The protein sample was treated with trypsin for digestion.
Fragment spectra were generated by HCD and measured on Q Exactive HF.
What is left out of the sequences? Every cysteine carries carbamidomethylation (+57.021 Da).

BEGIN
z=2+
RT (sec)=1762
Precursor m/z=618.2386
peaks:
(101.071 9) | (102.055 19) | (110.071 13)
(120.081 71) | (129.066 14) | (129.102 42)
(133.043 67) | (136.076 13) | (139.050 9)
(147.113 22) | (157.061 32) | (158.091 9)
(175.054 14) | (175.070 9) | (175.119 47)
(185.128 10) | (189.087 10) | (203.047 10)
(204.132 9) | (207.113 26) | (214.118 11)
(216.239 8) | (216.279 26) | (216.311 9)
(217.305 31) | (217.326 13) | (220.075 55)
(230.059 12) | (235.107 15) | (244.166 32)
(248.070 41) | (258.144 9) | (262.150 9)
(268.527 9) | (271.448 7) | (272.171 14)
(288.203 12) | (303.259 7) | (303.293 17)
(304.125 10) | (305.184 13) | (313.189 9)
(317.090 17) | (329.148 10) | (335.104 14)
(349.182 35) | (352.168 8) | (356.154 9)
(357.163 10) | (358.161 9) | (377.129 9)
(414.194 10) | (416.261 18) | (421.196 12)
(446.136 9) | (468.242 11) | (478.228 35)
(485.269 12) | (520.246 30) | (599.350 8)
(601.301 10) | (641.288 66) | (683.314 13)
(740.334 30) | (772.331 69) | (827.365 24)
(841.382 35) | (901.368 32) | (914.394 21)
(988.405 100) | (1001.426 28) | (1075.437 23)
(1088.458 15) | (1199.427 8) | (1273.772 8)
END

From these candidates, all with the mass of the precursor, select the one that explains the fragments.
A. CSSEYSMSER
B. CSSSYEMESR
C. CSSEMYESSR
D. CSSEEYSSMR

The answer is C. Matching b and y ions: 7 for A, 7 for B, 11 for C and 7 for D.

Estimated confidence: very high
What each peak is: {"175.119": "y1", "262.150": "y2", "349.182": "y3", "478.228": "y4", "641.288": "y5", "772.331": "y6", "901.368": "y7", "988.405": "y8", "1075.437": "y9", "248.070": "b2", "335.104": "b3", "158.091": "y1-NH3", "230.059": "b2-H2O", "317.090": "b3-H2O", "446.136": "b4-H2O", "133.043": "a1", "220.075": "a2", "157.061": "int. SS-H2O", "175.070": "int. SS", "102.055": "imm. E", "136.076": "imm. Y"}
Another precursor seems to contribute: FSSSSGYGGGSSR (2+, m/z 618.27): b2 235.107, y6 520.246, y7 683.314, y8 740.334, y9 827.365, y10 914.394, y11 1001.426, y12 1088.458